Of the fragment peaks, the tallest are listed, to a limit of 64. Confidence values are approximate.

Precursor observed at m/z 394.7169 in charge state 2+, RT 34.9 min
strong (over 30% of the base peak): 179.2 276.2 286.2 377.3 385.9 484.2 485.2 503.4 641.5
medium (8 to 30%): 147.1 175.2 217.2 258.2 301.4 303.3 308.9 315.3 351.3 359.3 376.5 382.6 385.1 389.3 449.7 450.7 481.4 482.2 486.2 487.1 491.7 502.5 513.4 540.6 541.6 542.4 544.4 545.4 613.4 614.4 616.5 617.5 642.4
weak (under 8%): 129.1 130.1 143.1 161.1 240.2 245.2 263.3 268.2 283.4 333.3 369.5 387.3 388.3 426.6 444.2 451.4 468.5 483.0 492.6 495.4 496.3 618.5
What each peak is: 175.2 is y1, 258.2 is a3 or y2-H2O, 268.2 is b3-H2O, 276.2 is y2, 286.2 is b3, 308.9 is y5^2+, 385.9 is prec-H2O^2+, 389.3 is y3, 495.4 is b5-H2O, 503.4 is y4, 513.4 is b5, 614.4 is b6, 616.5 is y5
Best match: DGLNLTR
Confidence: near certain, 99%
Modifications: none
Error: +0.5 ppm
Share of listed intensity explained: 33%
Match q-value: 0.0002
Protein match: Aminotransferase (CD630_28280, Q183R4)
Position in protein: 94-100
Protein's organism: Clostridioides difficile
Measured neutral mass: 787.419 Da

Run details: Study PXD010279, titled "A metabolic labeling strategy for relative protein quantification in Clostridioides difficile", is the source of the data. The sample comes from Clostridioides difficile 630. Recorded for this sample: strain: 630Δerm; material: cells; extract: cytosolic protein fraction; medium: brain heart infusion (BHI) complex medium; time: late exponential phase; internal standard: 15N-labelled cells grown on 15N-CDCM. The protease here was trypsin. Spectra were recorded on LTQ Orbitrap Velos using CID fragmentation. Expect fragment mass errors of up to 0.5 m/z.